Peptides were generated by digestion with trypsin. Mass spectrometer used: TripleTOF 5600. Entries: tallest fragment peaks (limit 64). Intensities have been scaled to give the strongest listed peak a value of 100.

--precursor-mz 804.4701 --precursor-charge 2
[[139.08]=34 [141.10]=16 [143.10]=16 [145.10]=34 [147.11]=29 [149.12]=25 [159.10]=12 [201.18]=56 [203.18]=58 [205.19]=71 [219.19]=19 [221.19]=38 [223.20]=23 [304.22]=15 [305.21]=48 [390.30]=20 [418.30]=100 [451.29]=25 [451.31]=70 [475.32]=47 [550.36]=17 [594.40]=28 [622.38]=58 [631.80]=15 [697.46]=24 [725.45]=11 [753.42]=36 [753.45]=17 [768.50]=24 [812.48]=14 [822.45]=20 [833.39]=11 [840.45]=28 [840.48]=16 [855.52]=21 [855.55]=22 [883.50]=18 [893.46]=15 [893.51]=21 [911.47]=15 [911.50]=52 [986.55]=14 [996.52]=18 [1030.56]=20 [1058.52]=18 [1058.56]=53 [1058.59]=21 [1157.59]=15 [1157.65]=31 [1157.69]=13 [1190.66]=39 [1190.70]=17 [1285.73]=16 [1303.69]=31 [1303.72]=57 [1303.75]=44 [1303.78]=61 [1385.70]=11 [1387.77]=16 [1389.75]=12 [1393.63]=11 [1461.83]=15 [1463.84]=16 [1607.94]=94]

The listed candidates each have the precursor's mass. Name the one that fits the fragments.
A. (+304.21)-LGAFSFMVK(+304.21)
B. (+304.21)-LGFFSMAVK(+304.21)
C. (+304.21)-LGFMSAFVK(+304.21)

The answer is C.

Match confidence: high, 99%
Peaks accounted for:
418.30	b_1
1607.94	precursor
451.31	y_1
622.38	b_3
1058.56	b_7
911.50	b_6
475.32	b_2
1190.66	y_8
753.42	b_4
1157.65	b_8
594.40	a_3
840.45	b_5
697.46	y_3
768.50	y_4
855.52	y_5
390.30	a_1
822.45	b_5-H2O
1030.56	a_7
883.50	a_6
986.55	y_6